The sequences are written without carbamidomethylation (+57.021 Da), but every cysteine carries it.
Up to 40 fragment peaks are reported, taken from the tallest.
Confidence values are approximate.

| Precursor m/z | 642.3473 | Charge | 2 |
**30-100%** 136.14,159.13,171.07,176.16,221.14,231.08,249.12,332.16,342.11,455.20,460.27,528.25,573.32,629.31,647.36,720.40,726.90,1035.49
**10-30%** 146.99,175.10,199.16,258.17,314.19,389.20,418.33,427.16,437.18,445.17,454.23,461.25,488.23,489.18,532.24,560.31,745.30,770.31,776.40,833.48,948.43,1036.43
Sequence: FTSDLFLALEK
Confidence in the match: 0.99
Elemental formula: C61H94N12O18
Explained intensity: 41%
Bond coverage: 8 of 10
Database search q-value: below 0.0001
Organism: Trichodesmium erythraeum
Order not shown by the fragments: F1-T2, L9-E10
What each peak is:
146.99  y1
389.20  y3
460.27  y4
573.32  y5
720.40  y6
833.48  y7
948.43  y8
1035.49  y9
249.12  b2
258.17  y2-H2O
231.08  b2-H2O
221.14  a2
461.25  y4 iso1
1036.43  y9 iso1

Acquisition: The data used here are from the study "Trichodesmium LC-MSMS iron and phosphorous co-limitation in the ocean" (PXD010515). Species of origin: Trichodesmium erythraeum IMS101. Sample conditions: strain: IMS101. Cleavage enzyme: trypsin. MS used: Orbitrap Fusion. Fragment tolerance: 0.5 m/z.